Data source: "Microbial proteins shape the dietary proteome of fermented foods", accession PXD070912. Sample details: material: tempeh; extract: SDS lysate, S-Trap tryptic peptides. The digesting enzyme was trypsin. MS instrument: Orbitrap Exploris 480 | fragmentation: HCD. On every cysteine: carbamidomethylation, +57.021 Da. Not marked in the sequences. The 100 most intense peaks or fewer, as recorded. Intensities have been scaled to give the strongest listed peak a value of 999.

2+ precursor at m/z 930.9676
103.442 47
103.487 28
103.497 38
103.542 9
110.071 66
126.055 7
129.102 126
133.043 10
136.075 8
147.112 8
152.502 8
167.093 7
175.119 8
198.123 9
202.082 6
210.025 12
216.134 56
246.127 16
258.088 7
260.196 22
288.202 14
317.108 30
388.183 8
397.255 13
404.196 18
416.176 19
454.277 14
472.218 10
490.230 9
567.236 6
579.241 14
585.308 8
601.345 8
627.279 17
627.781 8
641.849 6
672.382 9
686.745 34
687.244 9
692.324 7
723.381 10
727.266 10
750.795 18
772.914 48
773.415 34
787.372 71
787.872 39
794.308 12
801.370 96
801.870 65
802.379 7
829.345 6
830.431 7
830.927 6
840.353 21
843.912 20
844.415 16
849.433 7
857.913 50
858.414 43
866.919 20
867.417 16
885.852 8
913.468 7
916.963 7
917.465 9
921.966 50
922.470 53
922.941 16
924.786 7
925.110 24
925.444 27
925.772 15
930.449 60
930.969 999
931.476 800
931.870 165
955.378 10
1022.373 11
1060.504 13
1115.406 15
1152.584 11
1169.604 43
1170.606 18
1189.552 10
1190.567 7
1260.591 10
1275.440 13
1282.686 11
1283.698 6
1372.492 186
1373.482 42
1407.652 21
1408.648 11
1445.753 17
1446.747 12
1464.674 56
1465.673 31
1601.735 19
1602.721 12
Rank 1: SNDVYLPRDEAFGHLK, 99%
Molecular formula: C83H125N23O26; Calculated mass: 1859.9166 Da; Mass error: +2.2 ppm; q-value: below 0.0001; Observed mass: 1859.921 Da; Order taken from the database: S1-N2, P7-D9
Fragment ions: 147.112 y1 | 260.196 y2 | 397.255 y3 | 454.277 y4 | 601.345 y5 | 672.382 y6 | 1169.604 y10 | 585.308 y10^2 | 1282.686 y11 | 641.849 y11^2 | 1445.753 y12 | 723.381 y12^2 | 772.914 y13^2 | 830.431 y14^2 | 202.082 b2 | 317.108 b3 | 416.176 b4 | 579.241 b5 | 692.324 b6 | 1060.504 b9 | 1189.552 b10 | 1260.591 b11 | 1407.652 b12 | 1464.674 b13 | 1601.735 b14 | 801.370 b14^2 | 857.913 b15^2 | 129.102 y1-18 | 1152.584 y10-17 | 388.183 a4 | 921.966 precursor-18^2 | 930.969 precursor^2 | 472.218 internal-RDEA | 110.071 imm. H | 136.075 imm. Y | 773.415 y13^2 M+1 | 801.870 b14^2 M+1 | 830.927 y14^2 M+1 | 858.414 b15^2 M+1 | 922.470 precursor-18^2 M+1 | 931.476 precursor^2 M+1 | 1170.606 y10 M+1 | 1283.698 y11 M+1 | 1408.648 b12 M+1 | 1446.747 y12 M+1 | 1465.673 b13 M+1